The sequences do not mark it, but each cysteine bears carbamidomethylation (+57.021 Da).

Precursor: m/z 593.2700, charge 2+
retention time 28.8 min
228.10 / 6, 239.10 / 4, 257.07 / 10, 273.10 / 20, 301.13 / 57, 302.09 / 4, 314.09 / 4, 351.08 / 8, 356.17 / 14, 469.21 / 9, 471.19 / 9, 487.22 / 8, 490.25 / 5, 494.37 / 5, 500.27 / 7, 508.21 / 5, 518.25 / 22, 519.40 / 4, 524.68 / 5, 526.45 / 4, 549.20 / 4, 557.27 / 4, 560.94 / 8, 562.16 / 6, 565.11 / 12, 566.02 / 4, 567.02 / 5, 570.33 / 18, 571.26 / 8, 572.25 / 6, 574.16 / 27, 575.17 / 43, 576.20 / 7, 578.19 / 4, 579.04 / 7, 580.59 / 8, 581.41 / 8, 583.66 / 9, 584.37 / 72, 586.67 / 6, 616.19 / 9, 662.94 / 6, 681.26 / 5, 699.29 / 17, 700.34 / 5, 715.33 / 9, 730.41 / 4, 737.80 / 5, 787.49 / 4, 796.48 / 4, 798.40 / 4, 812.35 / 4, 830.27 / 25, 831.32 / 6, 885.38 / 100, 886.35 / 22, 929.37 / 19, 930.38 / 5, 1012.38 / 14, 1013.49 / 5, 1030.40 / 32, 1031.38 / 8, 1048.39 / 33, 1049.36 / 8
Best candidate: HYWEVDVTH
Estimated probability: 99%
PTMs: none
Molecular formula: C55H72N14O16
Error: +0.3 ppm
Termini: one end was not made by the enzyme
Fragment assignments: 885.38 [y7]; 584.37 [precursor-H2O++]; 301.13 [b2]; 1048.39 [y8]; 1030.40 [b8]; 830.27 [b6]; 886.35 [y7 isotope]; 273.10 [a2]; 929.37 [b7]; 570.33 [y5]; 699.29 [y6]; 1012.38 [b8-H2O]; 356.17 [y3]; 257.07 [y2]; 616.19 [b4]; 715.33 [b5]; 469.21 [b3-H2O]; 471.19 [y4]; 571.26 [y5 isotope]; 487.22 [b3]; 1031.38 [b8 isotope]; 1049.36 [y8 isotope]; 831.32 [b6 isotope]; 524.68 [y8++]; 700.34 [y6 isotope]; 681.26 [y6-H2O]; 930.38 [b7 isotope]; 1013.49 [b8-H2O isotope]; 239.10 [y2-H2O]; 812.35 [b6-H2O]

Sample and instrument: The spectra come from Orbitrap Fusion ETD, and fragmentation was by CID. MS2 resolution: low (0.5 m/z tolerance). Source: synthetic peptides.